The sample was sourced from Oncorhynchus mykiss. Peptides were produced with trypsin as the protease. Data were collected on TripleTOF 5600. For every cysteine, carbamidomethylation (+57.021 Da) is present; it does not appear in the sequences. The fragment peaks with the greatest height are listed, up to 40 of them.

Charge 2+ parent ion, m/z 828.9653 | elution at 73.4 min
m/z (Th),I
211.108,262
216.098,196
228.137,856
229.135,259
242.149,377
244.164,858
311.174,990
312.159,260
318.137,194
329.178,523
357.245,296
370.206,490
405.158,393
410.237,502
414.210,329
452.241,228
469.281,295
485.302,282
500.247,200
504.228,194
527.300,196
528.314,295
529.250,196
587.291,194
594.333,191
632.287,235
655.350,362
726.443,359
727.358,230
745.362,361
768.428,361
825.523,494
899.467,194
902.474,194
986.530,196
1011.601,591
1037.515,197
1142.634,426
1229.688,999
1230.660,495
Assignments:
244.164: y2
357.245: y3
485.302: y4
726.443: y6
825.523: y7
1011.601: y8
1142.634: y9
1229.688: y10
228.137: b2
329.178: b3
211.108: b2-NH3
311.174: b3-H2O
312.159: b3-NH3
410.237: b4-H2O
216.098: internal NT
242.149: internal QL
370.206: internal QLQ
405.158: internal SMW
414.210: internal WVQ
504.228: internal VSMW
Leading candidate: LNTVSMWVQLQIPK
Confidence: 99%
PTMs: none
Theoretical neutral mass: 1655.9069 Da
Precursor error: +5.5 ppm
Matched intensity: 66%
Bonds covered: 10 of 13